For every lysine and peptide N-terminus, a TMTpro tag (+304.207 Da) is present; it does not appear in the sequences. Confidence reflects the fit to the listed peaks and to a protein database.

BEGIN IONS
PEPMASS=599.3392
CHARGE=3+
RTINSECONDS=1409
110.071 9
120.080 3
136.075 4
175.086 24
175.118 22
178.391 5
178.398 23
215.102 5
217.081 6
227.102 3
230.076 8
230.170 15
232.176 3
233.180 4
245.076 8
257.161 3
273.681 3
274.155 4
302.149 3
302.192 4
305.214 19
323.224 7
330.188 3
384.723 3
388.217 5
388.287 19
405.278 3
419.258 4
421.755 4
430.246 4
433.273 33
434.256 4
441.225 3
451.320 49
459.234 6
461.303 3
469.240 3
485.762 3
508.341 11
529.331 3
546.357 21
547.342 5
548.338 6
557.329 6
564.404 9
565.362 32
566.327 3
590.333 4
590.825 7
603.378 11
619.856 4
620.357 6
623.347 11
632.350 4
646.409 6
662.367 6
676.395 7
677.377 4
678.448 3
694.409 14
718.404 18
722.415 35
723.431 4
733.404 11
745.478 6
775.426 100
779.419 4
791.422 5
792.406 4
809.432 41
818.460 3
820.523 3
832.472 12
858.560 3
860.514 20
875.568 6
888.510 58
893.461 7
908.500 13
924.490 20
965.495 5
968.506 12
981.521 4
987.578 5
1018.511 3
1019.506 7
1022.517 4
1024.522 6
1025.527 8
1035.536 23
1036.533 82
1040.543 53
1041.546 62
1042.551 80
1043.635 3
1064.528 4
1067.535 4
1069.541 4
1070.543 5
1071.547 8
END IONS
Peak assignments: 775.426 b5, 888.510 b6, 451.320 y1, 809.432 y4, 433.273 b1, 565.362 y2, 546.357 b2, 860.514 a6, 305.214 tag ion, 718.404 b4, 694.409 y3, 908.500 y5, 603.378 b3, 230.076 internal-GN[Deamidated]G, 676.395 y3-H2O, 548.338 y2-NH3, 791.422 y4-H2O, 987.578 b7, 677.377 y3-NH3, 792.406 y4-NH3, 405.278 a1, 529.331 b2-NH3
Possible identities: {"QLGN[Deamidated]GLVDENK": "99%"}
Modified residues: deamidation on N4 | Matched intensity: 37% | Organism: Saccharomyces cerevisiae | Observed mass: 1794.996 Da

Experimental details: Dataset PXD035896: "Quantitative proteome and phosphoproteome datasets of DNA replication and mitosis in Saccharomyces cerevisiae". Sample organism: Saccharomyces cerevisiae. Proteolytic enzyme: trypsin. The spectra were recorded with HCD fragmentation.